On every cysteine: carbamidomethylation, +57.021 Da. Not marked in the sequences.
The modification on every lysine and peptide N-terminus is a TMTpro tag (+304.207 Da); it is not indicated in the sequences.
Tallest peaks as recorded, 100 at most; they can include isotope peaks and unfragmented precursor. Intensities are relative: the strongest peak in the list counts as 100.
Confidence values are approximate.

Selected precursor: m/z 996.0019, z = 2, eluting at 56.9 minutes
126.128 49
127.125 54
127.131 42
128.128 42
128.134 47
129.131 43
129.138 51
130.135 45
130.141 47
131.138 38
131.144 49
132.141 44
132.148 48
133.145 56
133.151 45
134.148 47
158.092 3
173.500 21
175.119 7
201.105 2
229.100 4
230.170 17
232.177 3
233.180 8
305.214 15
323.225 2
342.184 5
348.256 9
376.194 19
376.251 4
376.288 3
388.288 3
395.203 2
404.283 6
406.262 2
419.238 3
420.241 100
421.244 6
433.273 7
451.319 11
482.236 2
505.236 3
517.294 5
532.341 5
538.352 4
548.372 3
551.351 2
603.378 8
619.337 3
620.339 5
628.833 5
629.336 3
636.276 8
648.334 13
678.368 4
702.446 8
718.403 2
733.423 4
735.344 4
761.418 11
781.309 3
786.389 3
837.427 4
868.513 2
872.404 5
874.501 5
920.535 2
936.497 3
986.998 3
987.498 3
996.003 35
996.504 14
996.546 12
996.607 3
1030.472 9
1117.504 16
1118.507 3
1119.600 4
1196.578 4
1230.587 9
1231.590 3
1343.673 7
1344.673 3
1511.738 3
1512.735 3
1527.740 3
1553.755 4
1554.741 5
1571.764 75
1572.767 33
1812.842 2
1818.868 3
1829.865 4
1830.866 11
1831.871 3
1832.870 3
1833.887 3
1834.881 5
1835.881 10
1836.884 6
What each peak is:
420.241,b1
1571.764,y15
133.145,reporter ion
127.125,reporter ion
129.138,reporter ion
131.144,reporter ion
126.128,reporter ion
132.148,reporter ion
130.141,reporter ion
134.148,reporter ion
128.134,reporter ion
130.135,reporter ion
133.151,reporter ion
132.141,reporter ion
129.131,reporter ion
127.131,reporter ion
128.128,reporter ion
131.138,reporter ion
996.003,p++
1572.767,y15 iso1
376.194,y4
1117.504,y11
305.214,cleaved tag
996.504,p++ iso1
648.334,b3
761.418,b4
1230.587,y12
1030.472,y10
636.276,y6
175.119,y1
1343.673,y13
421.244,b1 iso1
342.184,int(PML)
628.833,b9++
874.501,b5
872.404,y8
1554.741,y15-NH3
517.294,b2
620.339,a3
733.423,a4
1553.755,y15-H2O
229.100,int(PM)
1119.600,b8
735.344,y7
678.368,b10++
505.236,y5
1231.590,y12 iso1
1118.507,y11 iso1
158.092,y1-NH3
986.998,p-H2O++
786.389,y15++
987.498,p-H2O++ iso1
1344.673,y13 iso1
629.336,b9++ iso1
201.105,int(PM-CO)
395.203,int(GTHV)
Leading candidate: DPMLLSGTHVMEGSGR
Probability: 99%
Precursor mass error: -2.2 ppm

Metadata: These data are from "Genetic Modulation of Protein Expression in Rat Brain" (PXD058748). The sample is from Rattus norvegicus. Recorded for this sample: material: whole brain. Protease for the digest: trypsin. Acquisition details: instrument Orbitrap Fusion, fragmentation HCD.